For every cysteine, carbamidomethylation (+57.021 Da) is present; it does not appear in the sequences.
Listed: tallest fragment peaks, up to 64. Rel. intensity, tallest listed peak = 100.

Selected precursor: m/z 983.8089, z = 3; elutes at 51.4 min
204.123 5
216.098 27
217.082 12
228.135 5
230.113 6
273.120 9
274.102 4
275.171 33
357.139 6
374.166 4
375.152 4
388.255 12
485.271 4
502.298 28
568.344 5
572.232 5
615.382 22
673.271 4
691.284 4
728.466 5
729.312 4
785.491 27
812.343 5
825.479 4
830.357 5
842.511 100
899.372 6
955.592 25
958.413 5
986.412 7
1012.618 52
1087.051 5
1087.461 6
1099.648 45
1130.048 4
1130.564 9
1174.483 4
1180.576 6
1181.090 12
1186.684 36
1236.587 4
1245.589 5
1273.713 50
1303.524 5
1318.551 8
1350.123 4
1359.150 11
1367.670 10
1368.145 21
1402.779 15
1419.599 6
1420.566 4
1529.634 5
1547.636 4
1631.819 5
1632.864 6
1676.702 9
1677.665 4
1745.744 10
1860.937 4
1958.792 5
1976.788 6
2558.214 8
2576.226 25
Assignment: SQGTSQ(+0.98)TSSSHTQTQESSSGLGGLLNIAGK
Estimated confidence: 55%
Alternative assignments: SQ(+0.98)GTSQTSSSHTQTQESSSGLGGLLNIAGK [25%]; SQGTSQTSSSHTQ(+0.98)TQESSSGLGGLLNIAGK [10%]; anything else [10%]
Neutral mass: 2948.405 Da
Matched peaks (top candidate): {"842.511": "y9", "1012.618": "y11", "1273.713": "y14", "1099.648": "y12", "1186.684": "y13", "275.171": "y3", "502.298": "y5", "785.491": "y8", "216.098": "b2", "2576.226": "y26", "955.592": "y10", "615.382": "y6", "388.255": "y4", "217.082": "SQ(+0.98) internal", "1359.150": "y28-NH3^2", "1367.670": "y28^2", "1676.702": "b16", "273.120": "b3", "2558.214": "y26-H2O", "1318.551": "b13", "230.113": "TQ internal", "1976.788": "b20-H2O", "1180.576": "y24^2", "357.139": "b4-NH3", "1419.599": "b14", "728.466": "y7", "1529.634": "b15-H2O", "572.232": "b6-H2O", "228.135": "LN internal", "691.284": "b7", "1236.587": "y25-NH3^2", "825.479": "y9-NH3", "374.166": "b4", "673.271": "b7-H2O", "485.271": "y5-NH3", "375.152": "GTSQ(+0.98) internal"}

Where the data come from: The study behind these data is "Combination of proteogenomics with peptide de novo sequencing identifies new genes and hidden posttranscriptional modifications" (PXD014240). Sample source (organism): Sordaria macrospora. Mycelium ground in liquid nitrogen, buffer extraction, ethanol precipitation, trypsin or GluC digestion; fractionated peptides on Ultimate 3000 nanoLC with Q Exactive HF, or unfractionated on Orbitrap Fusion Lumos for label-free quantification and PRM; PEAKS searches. Sample conditions: strain: R19027 (wild type); genotype: wild type; genome: PRJNA391581; material: mycelium; time: 7 days; medium: BMM liquid medium; method: trypsin digestion, pH 8. Protein cleavage by trypsin.